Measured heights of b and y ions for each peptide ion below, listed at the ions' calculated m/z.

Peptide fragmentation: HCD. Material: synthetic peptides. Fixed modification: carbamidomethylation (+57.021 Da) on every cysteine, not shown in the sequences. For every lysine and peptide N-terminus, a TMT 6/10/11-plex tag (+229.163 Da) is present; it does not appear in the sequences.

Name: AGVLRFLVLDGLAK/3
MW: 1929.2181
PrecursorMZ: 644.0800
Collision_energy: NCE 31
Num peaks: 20
120.081 2 F immonium
301.207 3 b1
363.745 7 b5^2
376.276 9 y1
447.313 12 y2
457.297 2 b3
493.821 4 b7^2
543.355 5 b8^2
560.397 3 y3
570.381 1 b4
599.897 9 b9^2
617.418 53 y4
657.411 100 b10^2
685.922 4 b11^2
732.445 9 y5
737.471 1 y11^2
742.464 6 b12^2
777.982 4 b13^2
815.516 4 y13^2
845.529 5 y6

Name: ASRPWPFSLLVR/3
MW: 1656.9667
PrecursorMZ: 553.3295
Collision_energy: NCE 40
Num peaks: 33
175.119 89 y1
272.674 18 b3^2
274.187 5 y2
301.207 15 b1
321.200 2 b4^2
387.271 8 y3
388.239 13 b2
414.240 7 b5^2
416.258 5 y7^2
462.766 4 b6^2
500.355 8 y4
509.298 3 y8^2
536.300 12 b7^2
544.340 6 b3
557.824 4 y9^2
579.817 63 b8^2
587.388 32 y5
635.875 7 y10^2
636.359 53 b9^2
641.393 2 b4
679.391 12 y11^2
692.901 25 b10^2
734.456 34 y6
742.435 11 b11^2
827.473 2 b5
831.509 100 y7
1017.588 9 y8
1071.594 2 b7
1114.641 40 y9
1158.626 7 b8
1271.710 6 b9
1357.774 2 y11
1384.794 1 b10

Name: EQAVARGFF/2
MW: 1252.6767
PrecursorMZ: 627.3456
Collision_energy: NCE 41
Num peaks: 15
166.086 17 y1
313.155 8 y2
359.213 35 b1
442.761 20 b6^2
471.272 7 b7^2
487.271 47 b2
526.277 6 y4
544.806 7 b8^2
558.308 100 b3
597.314 10 y5
657.377 80 b4
696.383 10 y6
728.414 40 b5
767.420 21 y7
895.478 39 y8

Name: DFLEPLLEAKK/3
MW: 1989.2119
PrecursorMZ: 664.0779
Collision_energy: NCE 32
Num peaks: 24
345.197 23 b1
367.270 7 y2^2
376.276 15 y1
402.789 48 y3^2
467.310 17 y4^2
492.266 17 b2
523.852 16 y5^2
580.394 3 y6^2
605.350 20 b3
628.921 100 y7^2
693.442 22 y8^2
733.534 9 y2
734.392 74 b4
749.984 17 y9^2
804.571 12 y3
807.979 22 b10^2
823.518 35 y10^2
831.445 2 b5
933.613 17 y4
944.529 17 b6
1046.697 5 y5
1057.613 6 b7
1186.656 13 b8
1256.834 11 y7

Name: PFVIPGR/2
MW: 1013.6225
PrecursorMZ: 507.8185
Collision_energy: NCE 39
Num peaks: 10
175.119 76 y1
232.140 4 y2
327.223 3 b1
329.193 61 y3
442.277 18 y4
474.291 53 b2
541.346 15 y5
573.360 100 b3
686.444 48 b4
688.414 14 y6

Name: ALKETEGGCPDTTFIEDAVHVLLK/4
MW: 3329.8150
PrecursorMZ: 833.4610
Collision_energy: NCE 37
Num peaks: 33
301.207 3 b1
376.276 56 y1
414.291 3 b2
419.789 31 y5^2
450.800 5 b4^2
489.360 50 y2
501.323 5 b5^2
565.845 14 b6^2
594.355 5 b7^2
602.444 100 y3
622.866 13 b8^2
683.419 4 y10^2
701.512 58 y4
702.881 64 b9^2
808.921 36 b11^2
838.571 44 y5
859.445 20 b12^2
877.444 14 b20^3
909.969 37 b13^2
910.467 42 b21^3
937.640 6 y6
964.041 7 y15^2
983.503 40 b14^2
1008.677 5 y7
1040.045 11 b15^2
1104.567 9 b16^2
1123.704 6 y8
1130.682 4 b6
1162.080 25 b17^2
1197.599 23 b18^2
1244.725 4 b8
1247.133 15 b19^2
1252.746 6 y9

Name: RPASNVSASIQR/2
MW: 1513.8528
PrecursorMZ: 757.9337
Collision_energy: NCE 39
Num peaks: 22
175.119 51 y1
303.178 7 y2
386.271 58 b1
427.756 2 b6^2
471.272 9 b7^2
503.294 5 y4
506.790 14 b8^2
550.307 37 b9^2
606.849 6 b10^2
641.393 3 b4
661.363 6 y6
670.878 13 b11^2
755.436 4 b5
760.431 6 y7
854.505 4 b6
961.506 6 y9
1012.574 6 b8
1032.543 3 y10
1099.606 14 b9
1129.596 100 y11
1212.690 7 b10
1340.748 21 b11

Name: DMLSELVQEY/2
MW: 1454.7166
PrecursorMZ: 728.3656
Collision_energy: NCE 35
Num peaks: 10
182.081 35 y1
345.197 4 b1
439.182 4 y3
476.238 10 b2
589.322 16 b3
676.354 12 b4
805.396 100 b5
918.480 82 b6
1017.549 37 b7
1145.607 8 b8

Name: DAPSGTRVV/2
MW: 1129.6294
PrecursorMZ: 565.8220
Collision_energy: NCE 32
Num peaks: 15
118.086 3 y1
217.155 13 y2
345.197 77 b1
373.256 3 y3
416.234 46 b2
457.748 100 b7^2
507.283 31 b8^2
513.287 4 b3
531.325 4 y5
600.319 19 b4
618.357 3 y6
657.341 15 b5
715.410 34 y7
758.388 8 b6
786.447 58 y8

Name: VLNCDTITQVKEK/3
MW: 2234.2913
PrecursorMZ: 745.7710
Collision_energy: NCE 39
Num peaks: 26
329.239 100 b1
376.276 78 y1
431.792 14 y3^2
442.323 53 b2
481.326 15 y4^2
505.318 37 y2
545.355 11 y5^2
556.366 34 b3
595.879 25 y6^2
652.421 6 y7^2
702.945 25 y8^2
716.396 8 b4
760.458 4 y9^2
831.423 51 b5
840.474 6 y10^2
862.576 24 y3
897.495 10 y11^2
930.519 6 b12^2
932.471 26 b6
954.037 11 y12^2
961.645 14 y4
1045.555 12 b7
1089.703 6 y5
1190.751 12 y6
1274.661 3 b9
1303.835 4 y7

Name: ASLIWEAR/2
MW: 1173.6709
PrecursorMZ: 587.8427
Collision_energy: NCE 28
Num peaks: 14
175.119 22 y1
246.156 100 y2
301.207 10 b1
375.199 1 y3
388.239 4 b2
501.323 10 b3
561.278 3 y4
614.407 30 b4
674.362 2 y5
787.446 2 y6
800.487 11 b5
874.478 6 y7
929.529 42 b6
1000.567 6 b7